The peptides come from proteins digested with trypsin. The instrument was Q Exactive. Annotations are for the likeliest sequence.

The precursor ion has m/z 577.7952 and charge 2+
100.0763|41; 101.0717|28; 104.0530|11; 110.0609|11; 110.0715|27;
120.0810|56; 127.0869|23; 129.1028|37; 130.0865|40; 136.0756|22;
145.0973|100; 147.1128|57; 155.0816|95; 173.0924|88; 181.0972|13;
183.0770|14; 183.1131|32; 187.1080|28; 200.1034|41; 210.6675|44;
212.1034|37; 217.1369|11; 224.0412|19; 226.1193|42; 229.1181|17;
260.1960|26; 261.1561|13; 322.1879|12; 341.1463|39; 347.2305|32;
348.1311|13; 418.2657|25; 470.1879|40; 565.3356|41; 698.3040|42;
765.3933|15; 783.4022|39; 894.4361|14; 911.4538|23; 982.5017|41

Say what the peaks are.
y1 +K (147.11) | y2 +I (260.20) | y3 +S (347.23) | y4 +A (418.27) | y5 +F (565.34) | y6 +W[Dioxidation] (783.40) | y7 +Q (911.45) | y8 +A (982.50) | b2 +AT (173.09) | y1-H2O (129.10) | y1-NH3 (130.09) | y6-H2O (765.39) | y7-NH3 (894.44) | b2-H2O (155.08) | b3-H2O (226.12) | a2 (145.10) | int AQ (200.10) | imm. Q (101.07) | imm. F (120.08)

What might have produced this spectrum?
ATAQW[Dioxidation]FASIK
Reliability: strong, 90%
Could also be: none

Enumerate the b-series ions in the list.
b2.

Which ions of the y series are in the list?
y1, y2, y3, y4, y5, y6, y7 and y8.

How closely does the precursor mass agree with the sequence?
Error -0.8 ppm vs. calculated m/z 577.7957.

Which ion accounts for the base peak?
mz=145.0973; ion=a2; description=the first 2 residues (AT), charge 1+, minus CO